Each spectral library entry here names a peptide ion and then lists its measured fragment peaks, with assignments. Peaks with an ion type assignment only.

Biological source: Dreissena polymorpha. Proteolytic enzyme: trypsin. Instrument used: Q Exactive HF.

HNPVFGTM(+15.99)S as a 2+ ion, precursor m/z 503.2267
```
peak 70.066 I=26.12 <immonium P>
peak 72.081 I=21.88 <immonium V>
peak 74.061 I=12.27 <immonium T>
peak 87.056 I=3.93 <immonium N>
peak 88.040 I=15.30 <y1-H2O>
peak 104.053 I=3.21 <immonium M>
peak 106.050 I=4.04 <y1>
peak 110.072 I=67.97 <immonium H>
peak 120.081 I=36.57 <immonium F>
peak 169.133 I=8.13 <internal-PV-CO>
peak 189.086 I=17.64 <y2-CH4SO>
peak 197.128 I=9.81 <internal-PV>
peak 212.102 I=3.03 <internal-NP>
peak 235.080 I=24.72 <b2-NH3>
peak 249.091 I=3.12 <internal-TM(+15.99)>
peak 252.109 I=100.00 <b2>
peak 253.086 I=20.26 <y2>
peak 298.151 I=3.44 <b5 2+>
peak 311.172 I=6.41 <internal-NPV>
peak 336.120 I=2.85 <y3-H2O>
peak 368.182 I=3.77 <b7-H2O 2+>
peak 420.234 I=9.66 <a4>
peak 448.229 I=41.77 <b4>
peak 595.295 I=9.38 <b5>
peak 652.315 I=10.71 <b6>
peak 735.358 I=19.90 <b7-H2O>
```
Confidence: 99%

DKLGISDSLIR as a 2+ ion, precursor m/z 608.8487
```
peak 84.081 I=50.44 <immonium K-NH3>
peak 86.097 I=100.00 <immonium L/I>
peak 158.092 I=2.58 <y1-NH3>
peak 175.119 I=30.10 <y1>
peak 199.180 I=25.83 <internal-LI-CO>
peak 201.123 I=2.76 <internal-IS>
peak 226.119 I=44.92 <b2-H2O>
peak 227.100 I=4.95 <b2-NH3>
peak 227.175 I=3.25 <internal-LI>
peak 244.129 I=26.20 <b2>
peak 271.178 I=2.60 <y2-NH3>
peak 288.201 I=3.07 <y2>
peak 329.220 I=3.12 <a3>
peak 339.202 I=21.33 <b3-H2O>
peak 357.213 I=18.86 <b3>
peak 414.235 I=3.48 <b4>
peak 488.319 I=28.93 <y4>
peak 527.316 I=2.53 <b5>
peak 551.335 I=3.32 <y10 2+>
peak 603.343 I=3.50 <y5>
peak 690.378 I=38.70 <y6>
peak 803.467 I=11.96 <y7>
peak 843.450 I=2.36 <y8-NH3>
peak 860.483 I=93.80 <y8>
peak 973.567 I=66.21 <y9>
```
Confidence: 99%